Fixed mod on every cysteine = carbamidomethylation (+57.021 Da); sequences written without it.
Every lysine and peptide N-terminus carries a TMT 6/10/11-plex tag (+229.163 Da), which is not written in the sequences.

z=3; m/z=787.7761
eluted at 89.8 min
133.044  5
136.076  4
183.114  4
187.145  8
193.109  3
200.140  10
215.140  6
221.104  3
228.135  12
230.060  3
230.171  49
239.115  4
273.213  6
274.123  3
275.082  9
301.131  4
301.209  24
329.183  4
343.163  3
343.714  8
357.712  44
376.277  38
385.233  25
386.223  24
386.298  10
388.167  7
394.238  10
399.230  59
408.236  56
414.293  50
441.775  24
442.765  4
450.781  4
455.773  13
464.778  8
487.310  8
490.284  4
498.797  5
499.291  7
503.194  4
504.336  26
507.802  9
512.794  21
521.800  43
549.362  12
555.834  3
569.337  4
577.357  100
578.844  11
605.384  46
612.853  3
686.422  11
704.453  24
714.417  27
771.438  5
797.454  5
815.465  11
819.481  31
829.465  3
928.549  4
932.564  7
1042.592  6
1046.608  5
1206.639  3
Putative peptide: AIYHTLNLCNIDVTQK (99%)
Modifications: only the fixed ones; Error: +5.8 ppm; Source protein: V-type proton ATPase 116 kDa subunit a 1 (Atp6v0a1, Q9Z1G4); Neutral mass: 2360.306 Da; Order not fixed by the main ion series: none
Assignments:
ion	m/z
y(1)	376.277
y(2)	504.336
y(3)	605.384
y(4)	704.453
y(5)	819.481
y(6)	932.564
y(7)	1046.608
y(8)	1206.639
b(1)	301.209
b(2)	414.293
b(3)	577.357
b(4)	714.417
b(4)++	357.712
b(5)	815.465
b(5)++	408.236
b(6)	928.549
b(6)++	464.778
b(7)	1042.592
b(7)++	521.800
y(2)-NH3	487.310
b(5)-H2O	797.454
b(5)-H2O++	399.230
b(6)-H2O++	455.773
b(7)-H2O++	512.794
b(8)-H2O++	569.337
a(1)	273.213
a(2)	386.298
a(3)	549.362
a(4)	686.422
int(TL-CO)	187.145
int(LN-CO)	200.140
int(TL)	215.140
int(HT-H2O)	221.104
int(LN)	228.135
int(HT)	239.115
int(LC)	274.123
int(CN)	275.082
int(YH)	301.131
int(TLN)	329.183
int(NID)	343.163
int(NLC)	388.167
int(CNID)	503.194
imm(C(cam))	133.044
imm(Y)	136.076
cleaved tag	230.171

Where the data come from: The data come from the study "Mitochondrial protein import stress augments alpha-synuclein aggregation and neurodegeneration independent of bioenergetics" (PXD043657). The sample was obtained from Mus musculus. Sample details: material: spinal cord, Triton X-100 insoluble fraction; extract: 0.5% Triton X-100 insoluble fraction. Proteolytic enzyme: trypsin. For these measurements the instrument was Orbitrap Fusion Lumos.